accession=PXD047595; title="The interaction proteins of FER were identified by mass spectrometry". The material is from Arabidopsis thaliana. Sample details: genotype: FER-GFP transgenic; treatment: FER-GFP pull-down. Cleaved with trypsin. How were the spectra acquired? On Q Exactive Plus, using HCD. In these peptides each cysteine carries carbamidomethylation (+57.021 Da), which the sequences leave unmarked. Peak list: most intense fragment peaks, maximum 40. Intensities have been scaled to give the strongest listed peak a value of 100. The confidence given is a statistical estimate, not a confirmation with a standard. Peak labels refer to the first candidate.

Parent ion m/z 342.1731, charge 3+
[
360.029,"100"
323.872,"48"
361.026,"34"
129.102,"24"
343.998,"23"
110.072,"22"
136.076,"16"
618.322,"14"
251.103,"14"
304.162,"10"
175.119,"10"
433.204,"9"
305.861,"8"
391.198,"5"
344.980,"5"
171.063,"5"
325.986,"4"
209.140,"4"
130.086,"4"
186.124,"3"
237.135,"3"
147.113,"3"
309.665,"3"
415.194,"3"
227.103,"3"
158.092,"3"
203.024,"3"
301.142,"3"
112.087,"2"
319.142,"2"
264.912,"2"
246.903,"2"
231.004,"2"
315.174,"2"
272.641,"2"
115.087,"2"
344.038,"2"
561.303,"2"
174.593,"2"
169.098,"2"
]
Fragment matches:
112.087,immonium R-17
136.076,immonium Y
158.092,y1-17
175.119,y1
227.103,b2-17
272.641,y4-17(2+)
304.162,y2
309.665,y5(2+)
391.198,y6(2+)
415.194,y3-18
433.204,y3
561.303,y4
618.322,y5
Peptide call: KDYGKEER, probability 99%
Mods: none; Formula: C43H69N13O16; Calculated mass: 1023.4985 Da; Share of listed intensity explained: 20%; Bonds covered: 6 of 7; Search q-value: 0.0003